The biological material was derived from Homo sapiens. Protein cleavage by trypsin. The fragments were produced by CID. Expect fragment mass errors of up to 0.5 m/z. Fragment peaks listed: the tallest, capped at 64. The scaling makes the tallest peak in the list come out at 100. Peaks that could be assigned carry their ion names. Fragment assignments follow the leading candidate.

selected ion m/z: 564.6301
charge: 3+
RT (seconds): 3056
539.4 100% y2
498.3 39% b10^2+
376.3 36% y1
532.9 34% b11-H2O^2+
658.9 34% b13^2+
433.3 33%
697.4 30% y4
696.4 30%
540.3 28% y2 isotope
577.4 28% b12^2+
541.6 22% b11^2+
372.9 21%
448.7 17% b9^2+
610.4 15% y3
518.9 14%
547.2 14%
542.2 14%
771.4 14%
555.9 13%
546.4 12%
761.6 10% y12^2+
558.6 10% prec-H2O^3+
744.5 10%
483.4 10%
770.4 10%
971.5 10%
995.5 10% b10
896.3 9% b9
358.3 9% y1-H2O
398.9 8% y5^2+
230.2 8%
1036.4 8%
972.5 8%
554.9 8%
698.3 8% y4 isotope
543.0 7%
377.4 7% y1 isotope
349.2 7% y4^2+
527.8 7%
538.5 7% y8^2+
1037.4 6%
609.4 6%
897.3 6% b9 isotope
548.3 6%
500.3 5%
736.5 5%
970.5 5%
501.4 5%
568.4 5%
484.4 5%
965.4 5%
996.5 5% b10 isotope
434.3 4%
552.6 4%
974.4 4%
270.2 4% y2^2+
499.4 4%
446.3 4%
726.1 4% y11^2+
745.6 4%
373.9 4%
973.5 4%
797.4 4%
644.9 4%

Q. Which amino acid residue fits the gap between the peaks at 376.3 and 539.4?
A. The gap comes to 163.1. The residue that fits is tyrosine (Y), residue mass 163.1.

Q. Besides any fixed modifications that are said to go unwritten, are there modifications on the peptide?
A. Yes. Modification(s): carbamidomethylation on C5 and a TMT 6/10/11-plex tag on K14.

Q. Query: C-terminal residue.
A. The residue is lysine (K).

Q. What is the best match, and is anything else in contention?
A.
#1 VAAQC[+57.0215]SHAAVSAYK[+229.1629]: 0.99

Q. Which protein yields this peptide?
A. Peptidyl-tRNA hydrolase 2, mitochondrial (PTRH2, Q9Y3E5), residues 82 to 95.